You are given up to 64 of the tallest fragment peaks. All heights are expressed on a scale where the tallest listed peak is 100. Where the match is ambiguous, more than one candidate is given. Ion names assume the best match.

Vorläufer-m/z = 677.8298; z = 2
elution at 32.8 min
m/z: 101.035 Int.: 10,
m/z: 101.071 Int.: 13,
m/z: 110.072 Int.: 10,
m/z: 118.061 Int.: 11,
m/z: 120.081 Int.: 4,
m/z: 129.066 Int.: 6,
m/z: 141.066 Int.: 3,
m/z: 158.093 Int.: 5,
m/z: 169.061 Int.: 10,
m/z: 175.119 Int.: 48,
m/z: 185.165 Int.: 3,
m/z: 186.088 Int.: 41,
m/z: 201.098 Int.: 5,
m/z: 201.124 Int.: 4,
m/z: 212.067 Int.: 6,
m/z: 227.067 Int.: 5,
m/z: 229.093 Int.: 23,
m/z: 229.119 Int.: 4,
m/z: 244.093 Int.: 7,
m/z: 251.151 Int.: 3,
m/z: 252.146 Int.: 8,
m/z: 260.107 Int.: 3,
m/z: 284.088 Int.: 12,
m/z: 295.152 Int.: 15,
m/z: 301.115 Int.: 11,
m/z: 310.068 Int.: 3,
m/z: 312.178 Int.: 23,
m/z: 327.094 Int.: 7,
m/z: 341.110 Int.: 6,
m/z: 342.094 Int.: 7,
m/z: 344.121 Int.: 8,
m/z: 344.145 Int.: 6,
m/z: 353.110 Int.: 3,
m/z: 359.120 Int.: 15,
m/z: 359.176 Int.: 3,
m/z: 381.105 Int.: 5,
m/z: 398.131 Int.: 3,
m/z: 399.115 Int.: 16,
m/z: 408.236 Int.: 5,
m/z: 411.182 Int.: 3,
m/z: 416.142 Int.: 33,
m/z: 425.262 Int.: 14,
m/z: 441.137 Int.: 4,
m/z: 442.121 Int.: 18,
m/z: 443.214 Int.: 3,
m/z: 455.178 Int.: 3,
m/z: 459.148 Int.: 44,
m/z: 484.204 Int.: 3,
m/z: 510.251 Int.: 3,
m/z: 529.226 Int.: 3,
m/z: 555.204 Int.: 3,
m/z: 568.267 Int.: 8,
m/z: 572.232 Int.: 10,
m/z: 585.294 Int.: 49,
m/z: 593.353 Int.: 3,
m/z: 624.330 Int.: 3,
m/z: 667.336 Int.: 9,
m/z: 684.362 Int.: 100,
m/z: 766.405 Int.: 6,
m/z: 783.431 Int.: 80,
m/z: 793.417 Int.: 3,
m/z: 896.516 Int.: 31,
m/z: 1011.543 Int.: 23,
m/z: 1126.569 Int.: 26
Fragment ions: y1 175.119; y2 312.178; y3 425.262; y4 585.294; y5 684.362; y6 783.431; y7 896.516; y8 1011.543; y9 1126.569; b1 101.035; b2 229.093; b3 344.121; b4 459.148; b5 572.232; y1-NH3 158.093; y2-NH3 295.152; y3-NH3 408.236; y4-NH3 568.267; y5-NH3 667.336; y6-NH3 766.405; b2-NH3 212.067; b3-NH3 327.094; b4-H2O 441.137; b4-NH3 442.121; b5-NH3 555.204; a2 201.098; internal-DL-CO 201.124; internal-DL 229.119; internal-QD 244.093; internal-LH 251.151; internal-VC[Carbamidomethyl] 260.107; internal-DDL 344.145; internal-QDD 359.120; internal-VVC[Carbamidomethyl] 359.176; internal-C[Carbamidomethyl]LH 411.182; internal-DDLV 443.214; internal-VC[Carbamidomethyl]LH 510.251; imm. Q 101.071; imm. H 110.072
Peptide call: [Carbamyl]-GQDDLVVC[Carbamidomethyl]LHR [almost certain]
PTMs: carbamylation on the N-terminus and carbamidomethylation on C8
Intensity explained: 76%
Bond coverage: 10 of 10
Protein match: Unconventional myosin-Ig (MYO1G, B0I1T2)
Taxon: Homo sapiens
Observed mass: 1353.645 Da

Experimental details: Sampled organism(s): Homo sapiens. The sample: clinical group: histologically normal; time: adult; material: CD4+ T cells; extract: basic reversed-phase peptide fractionation; method: basic reversed-phase fractionation, LTQ Orbitrap Velos; fraction: 01. Protease: trypsin. Precursor fragmentation: HCD.